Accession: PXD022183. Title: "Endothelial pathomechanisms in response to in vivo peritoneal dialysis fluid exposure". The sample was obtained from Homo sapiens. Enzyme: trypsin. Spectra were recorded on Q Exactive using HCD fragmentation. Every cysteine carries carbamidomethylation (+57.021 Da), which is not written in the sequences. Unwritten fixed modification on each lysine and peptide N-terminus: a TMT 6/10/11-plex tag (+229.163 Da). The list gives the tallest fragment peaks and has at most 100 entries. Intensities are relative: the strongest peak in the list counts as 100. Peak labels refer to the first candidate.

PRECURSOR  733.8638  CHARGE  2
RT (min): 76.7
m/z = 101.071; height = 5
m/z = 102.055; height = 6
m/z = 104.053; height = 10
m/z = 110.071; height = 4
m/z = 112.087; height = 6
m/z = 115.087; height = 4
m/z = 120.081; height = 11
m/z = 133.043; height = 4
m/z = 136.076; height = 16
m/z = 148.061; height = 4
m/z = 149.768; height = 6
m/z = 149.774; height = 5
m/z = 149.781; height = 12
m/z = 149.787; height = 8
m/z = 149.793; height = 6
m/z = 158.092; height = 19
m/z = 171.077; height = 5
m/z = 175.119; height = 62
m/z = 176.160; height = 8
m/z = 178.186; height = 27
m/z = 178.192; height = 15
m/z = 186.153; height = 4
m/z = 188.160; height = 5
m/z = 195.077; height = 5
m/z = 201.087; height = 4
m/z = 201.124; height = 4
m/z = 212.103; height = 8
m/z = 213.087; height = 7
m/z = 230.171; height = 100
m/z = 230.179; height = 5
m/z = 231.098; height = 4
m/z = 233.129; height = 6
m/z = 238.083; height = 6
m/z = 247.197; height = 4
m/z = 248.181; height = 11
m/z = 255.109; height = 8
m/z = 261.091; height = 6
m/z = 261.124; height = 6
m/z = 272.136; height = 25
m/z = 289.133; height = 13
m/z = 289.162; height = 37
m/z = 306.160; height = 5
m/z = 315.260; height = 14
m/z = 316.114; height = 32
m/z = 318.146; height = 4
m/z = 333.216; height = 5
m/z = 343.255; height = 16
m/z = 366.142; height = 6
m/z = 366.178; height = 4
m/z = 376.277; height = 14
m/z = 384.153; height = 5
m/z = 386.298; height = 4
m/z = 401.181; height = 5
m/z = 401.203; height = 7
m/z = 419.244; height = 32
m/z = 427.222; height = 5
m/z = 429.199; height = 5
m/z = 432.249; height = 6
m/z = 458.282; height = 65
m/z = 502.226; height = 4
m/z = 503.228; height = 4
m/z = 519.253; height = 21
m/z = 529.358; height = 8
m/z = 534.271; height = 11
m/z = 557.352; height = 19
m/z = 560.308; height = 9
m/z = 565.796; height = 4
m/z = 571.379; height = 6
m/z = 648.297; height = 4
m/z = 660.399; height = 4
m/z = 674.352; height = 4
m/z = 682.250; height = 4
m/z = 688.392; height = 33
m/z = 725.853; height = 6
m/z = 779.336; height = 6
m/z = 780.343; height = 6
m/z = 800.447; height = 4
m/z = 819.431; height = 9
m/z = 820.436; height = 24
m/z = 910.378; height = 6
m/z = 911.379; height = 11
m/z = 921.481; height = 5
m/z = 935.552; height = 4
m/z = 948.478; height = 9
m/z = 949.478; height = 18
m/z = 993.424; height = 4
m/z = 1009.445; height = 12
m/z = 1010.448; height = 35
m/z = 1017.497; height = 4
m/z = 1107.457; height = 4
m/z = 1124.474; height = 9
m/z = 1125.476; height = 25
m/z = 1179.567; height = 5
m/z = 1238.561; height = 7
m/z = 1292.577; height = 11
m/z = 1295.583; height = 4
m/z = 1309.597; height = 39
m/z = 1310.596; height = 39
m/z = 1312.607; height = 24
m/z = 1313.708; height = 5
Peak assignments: imm(E) at 102.06; imm(M) at 104.05; imm(R-NH3) at 112.09; y1-NH3 at 158.09; y1 at 175.12; cleaved tag at 230.17; y2-NH3 at 272.14; y2 at 289.16; a1 at 315.26; b1 at 343.26; y3-NH3 at 401.18; b2 at 458.28; y4-NH3 at 502.23; y4 at 519.25; a3 at 529.36; b3 at 557.35; y5 at 648.30; a4 at 660.40; b4 at 688.39; y6 at 779.34; b5 at 819.43; y7 at 910.38; b6 at 948.48; y8 at 1009.45; y9-NH3 at 1107.46; y9 at 1124.47
Best match: LDVMMETENR (confidence 99%)
Modified residues: only the fixed ones
Monoisotopic mass: 1465.7108 Da
Precursor error: +1.5 ppm
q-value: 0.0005
Precursor neutral mass: 1465.713 Da
Residues whose order the peaks leave open: T7-E8